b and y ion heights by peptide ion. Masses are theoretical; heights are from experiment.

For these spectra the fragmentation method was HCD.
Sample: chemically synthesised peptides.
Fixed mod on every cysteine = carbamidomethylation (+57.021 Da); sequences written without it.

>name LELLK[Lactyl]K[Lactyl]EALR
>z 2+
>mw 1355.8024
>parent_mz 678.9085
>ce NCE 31
#            mass/charge  intensity    ion
---------------------------------------------------
1            175.119      84           y1
2            243.134      100          b2
3            288.203      17           y2
4            335.213      2            b5^2
5            356.218      62           b3
6            359.240      21           y3
7            435.271      1            b6^2
8            444.761      9            y6^2
9            469.302      4            b4
10           488.283      25           y4
11           501.303      14           y7^2
12           535.311      4            b8^2
13           557.845      11           y8^2
14           669.418      1            b5
15           688.399      71           y5
16           888.515      83           y6
17           998.577      1            b7
18           1001.599     61           y7
19           1069.614     3            b8
20           1114.683     54           y8
21           1243.726     8            y9

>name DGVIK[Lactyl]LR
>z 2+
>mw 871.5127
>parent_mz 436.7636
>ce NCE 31
#            mass/charge  intensity    ion
---------------------------------------------------
1            173.056      16           b2
2            175.119      22           y1
3            272.124      21           b3
4            288.203      19           y2
5            301.205      20           y4^2
6            385.208      2            b4
7            488.319      53           y3
8            585.324      2            b5
9            601.403      100          y4
10           698.408      1            b6
11           700.472      7            y5
12           757.493      3            y6

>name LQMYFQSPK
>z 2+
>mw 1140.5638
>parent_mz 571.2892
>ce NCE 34
#            mass/charge  intensity    ion
---------------------------------------------------
1            147.113      22           y1
2            230.132      5            y4^2
3            242.150      75           b2
4            244.166      42           y2
5            331.198      41           y3
6            373.190      3            b3
7            385.198      2            y6^2
8            459.256      17           y4
9            606.325      38           y5
10           769.388      50           y6
11           900.428      100          y7
12           1028.487     8            y8

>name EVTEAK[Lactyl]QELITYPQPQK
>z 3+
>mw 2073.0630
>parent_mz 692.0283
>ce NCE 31
#            mass/charge  intensity    ion
---------------------------------------------------
1            147.113      19           y1
2            229.118      7            b2
3            275.171      1            y2
4            299.171      6            y5^2
5            365.685      5            b6^2
6            372.224      100          y3
7            380.703      2            y6^2
8            429.714      1            b7^2
9            494.235      4            b8^2
10           530.246      11           b5
11           597.336      79           y5
12           607.319      15           b10^2
13           730.362      4            b6
14           760.399      37           y6
15           858.420      1            b7
16           861.446      55           y7
17           900.457      1            b15^2
18           974.531      20           y8
19           987.463      12           b8
20           1087.615     12           y9
21           1100.547     4            b9

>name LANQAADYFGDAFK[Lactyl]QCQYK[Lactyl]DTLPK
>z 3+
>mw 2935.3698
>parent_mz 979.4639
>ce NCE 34
#            mass/charge  intensity    ion
---------------------------------------------------
1            147.113      22           y1
2            244.166      100          y2
3            357.250      17           y3
4            427.230      16           b4
5            458.297      12           y4
6            573.324      22           y5
7            773.440      12           y6
8            936.504      17           y7
9            1064.562     13           y8

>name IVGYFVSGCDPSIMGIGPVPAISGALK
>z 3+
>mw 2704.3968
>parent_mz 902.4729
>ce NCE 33
#            mass/charge  intensity    ion
---------------------------------------------------
1            147.113      15           y1
2            378.734      24           y8^2
3            475.287      14           y5
4            756.461      100          y8
5            952.583      46           y10
6            1009.604     82           y11
7            1179.710     22           y13

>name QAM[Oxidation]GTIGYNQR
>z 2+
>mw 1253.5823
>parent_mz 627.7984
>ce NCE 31
#            mass/charge  intensity    ion
---------------------------------------------------
1            175.119      60           y1
2            200.103      11           b2
3            303.178      10           y2
4            347.138      5            b3
5            417.220      34           y3
6            505.208      24           b5
7            528.251      17           y9^2
8            580.284      18           y4
9            637.305      100          y5
10           750.389      63           y6
11           851.437      39           y7
12           908.458      40           y8
13           1055.494     19           y9

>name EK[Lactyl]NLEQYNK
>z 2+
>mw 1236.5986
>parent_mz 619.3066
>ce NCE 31
#            mass/charge  intensity    ion
---------------------------------------------------
1            147.113      51           y1
2            261.156      58           y2
3            330.166      40           b2
4            343.671      1            b5^2
5            424.219      51           y3
6            444.209      22           b3
7            489.232      1            b7^2
8            552.278      36           y4
9            554.785      1            y8^2
10           557.293      8            b4
11           681.320      70           y5
12           686.336      4            b5
13           794.404      42           y6
14           814.394      1            b6
15           908.447      100          y7
16           977.457      1            b7
17           1091.500     1            b8
18           1108.563     2            y8

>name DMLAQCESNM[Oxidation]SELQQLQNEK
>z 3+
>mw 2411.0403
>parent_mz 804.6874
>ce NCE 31
#            mass/charge  intensity    ion
---------------------------------------------------
1            147.113      22           y1
2            247.075      100          b2
3            276.155      17           y2
4            360.159      43           b3
5            390.198      48           y3
6            431.196      25           b4
7            500.775      3            y8^2
8            518.257      35           y4
9            559.254      9            b5
10           565.296      1            y9^2
11           608.812      3            y10^2
12           631.341      73           y5
13           719.285      1            b6
14           759.400      27           y6
15           782.867      1            y13^2
16           848.328      3            b7
17           887.458      25           y7
18           935.360      1            b8
19           1000.542     25           y8
20           1129.585     1            y9
21           1216.617     12           y10
22           1363.652     1            y11
23           1477.695     1            y12
24           1564.727     1            y13